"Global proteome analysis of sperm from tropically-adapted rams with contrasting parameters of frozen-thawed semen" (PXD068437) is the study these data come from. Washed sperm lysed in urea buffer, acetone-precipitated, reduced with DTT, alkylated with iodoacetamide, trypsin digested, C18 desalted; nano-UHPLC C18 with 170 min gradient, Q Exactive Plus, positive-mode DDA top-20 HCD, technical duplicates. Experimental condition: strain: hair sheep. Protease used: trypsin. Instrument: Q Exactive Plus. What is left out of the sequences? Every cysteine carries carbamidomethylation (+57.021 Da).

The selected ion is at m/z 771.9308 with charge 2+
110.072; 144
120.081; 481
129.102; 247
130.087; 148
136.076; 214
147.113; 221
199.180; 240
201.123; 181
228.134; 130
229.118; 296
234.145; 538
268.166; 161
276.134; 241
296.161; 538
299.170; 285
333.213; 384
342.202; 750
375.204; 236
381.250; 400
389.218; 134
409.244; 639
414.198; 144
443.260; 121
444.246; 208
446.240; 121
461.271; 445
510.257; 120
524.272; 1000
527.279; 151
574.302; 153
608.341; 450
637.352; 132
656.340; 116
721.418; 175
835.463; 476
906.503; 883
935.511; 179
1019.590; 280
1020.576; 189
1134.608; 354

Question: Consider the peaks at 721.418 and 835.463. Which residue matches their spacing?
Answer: The separation is 114.045, consistent with asparagine (N) at residue mass 114.043.

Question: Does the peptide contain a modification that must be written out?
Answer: Yes. To be listed: cyclisation to pyroglutamate on the N-terminus.

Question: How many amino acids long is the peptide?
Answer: Residues: 14.

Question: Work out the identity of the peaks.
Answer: {"147.113": "y1", "234.145": "y2", "333.213": "y3", "461.271": "y4", "608.341": "y5", "721.418": "y6", "835.463": "y7", "906.503": "y8", "1019.590": "y9", "1134.608": "y10", "296.161": "b3", "409.244": "b4", "524.272": "b5", "637.352": "b6", "935.511": "b9", "129.102": "y1-H2O", "130.087": "y1-NH3", "443.260": "y4-H2O", "444.246": "y4-NH3", "268.166": "a3", "381.250": "a4", "201.123": "internal LD-CO", "228.134": "internal NL", "229.118": "internal LD", "276.134": "internal FQ", "299.170": "internal IAN", "342.202": "internal LLD", "375.204": "internal NLF", "389.218": "internal LFQ", "414.198": "internal DIAN", "446.240": "internal ANLF", "120.081": "immonium F"}

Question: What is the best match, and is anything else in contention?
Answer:
* [-17.0265]-QALLDIANLFQVSK 99%

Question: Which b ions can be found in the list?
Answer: b3, b4, b5, b6 and b9.

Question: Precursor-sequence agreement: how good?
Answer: The m/z should be 771.9299 in theory, so the error is +1.1 ppm.